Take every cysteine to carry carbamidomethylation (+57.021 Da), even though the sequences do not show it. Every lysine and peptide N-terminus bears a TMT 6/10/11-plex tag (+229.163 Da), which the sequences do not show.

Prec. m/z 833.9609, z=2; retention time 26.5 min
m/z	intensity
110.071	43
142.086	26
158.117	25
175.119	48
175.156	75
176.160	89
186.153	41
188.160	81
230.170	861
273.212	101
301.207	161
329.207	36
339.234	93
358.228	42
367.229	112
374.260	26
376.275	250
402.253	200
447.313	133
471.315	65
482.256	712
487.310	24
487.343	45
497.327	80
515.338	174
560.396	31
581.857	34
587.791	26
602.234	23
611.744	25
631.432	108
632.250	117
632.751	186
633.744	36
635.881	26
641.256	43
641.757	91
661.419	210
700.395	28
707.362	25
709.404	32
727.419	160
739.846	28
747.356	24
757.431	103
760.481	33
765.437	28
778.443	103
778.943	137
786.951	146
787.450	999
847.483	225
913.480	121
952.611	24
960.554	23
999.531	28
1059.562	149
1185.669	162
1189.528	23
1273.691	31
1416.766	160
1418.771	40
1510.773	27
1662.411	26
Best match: HDPQAEEALAK
Certainty: 99%
Other contenders: none found
Calculated mass: 1665.9092 Da | Error: -1.2 ppm | Explained intensity: 35% | Backbone bonds with an ion: 8 of 10 | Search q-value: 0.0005 | Protein: Cohesin subunit SA-1 (Stag1, Q9D3E6) | Residues: 443-453 | Species: Mus musculus | Stretches of unproven order: P3-Q4, A5-E6
Peak identities: 376.275 [y1+], 447.313 [y2+], 560.396 [y3+], 631.432 [y4+], 760.481 [y5+], 960.554 [y7+], 1185.669 [y9+], 367.229 [b1+], 482.256 [b2+], 707.362 [b4+], 339.234 [a1+], 110.071 [immonium H], 230.170 [cleaved tag]

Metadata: The sample is from Mus musculus. Conditions of this sample: strain: C57BL/6 background; material: tibialis anterior muscle; health: mixed: healthy and Duchenne muscular dystrophy models; multiplexed genotypes: wild type, mdx, mdx52 (3 mice each); fraction: IEF fraction 57. enzyme=trypsin. The spectra come from Q Exactive, and fragmentation was by HCD.